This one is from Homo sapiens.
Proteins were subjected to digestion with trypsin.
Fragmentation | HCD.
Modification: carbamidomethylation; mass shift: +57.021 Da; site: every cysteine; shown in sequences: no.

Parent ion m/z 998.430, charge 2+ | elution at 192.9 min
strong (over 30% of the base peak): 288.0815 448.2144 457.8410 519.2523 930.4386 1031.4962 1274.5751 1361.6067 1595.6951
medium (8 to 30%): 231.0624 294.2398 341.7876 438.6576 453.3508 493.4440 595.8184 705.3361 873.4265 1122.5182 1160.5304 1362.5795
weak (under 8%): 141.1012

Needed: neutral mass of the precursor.
1994.845 Da, the result of (m/z minus 1.00728) times 2.

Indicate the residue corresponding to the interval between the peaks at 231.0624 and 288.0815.
For a gap of 57.0191, the match is glycine (G), with residue mass 57.0215.

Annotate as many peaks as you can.
231.06 is b2, 288.08 is b3, 448.21 is y4, 519.25 is y5, 705.34 is y6, 873.43 is y8, 930.44 is y9, 1031.50 is y10, 1160.53 is y11, 1274.58 is y12, 1361.61 is y13, 1595.70 is y15

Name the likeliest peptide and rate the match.
DDGISFSNQ(deam)TGPAWAGSER, 0.85

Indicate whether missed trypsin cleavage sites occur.
None present.

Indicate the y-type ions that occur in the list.
y4, y5, y6, y8, y9, y10, y11, y12, y13 and y15.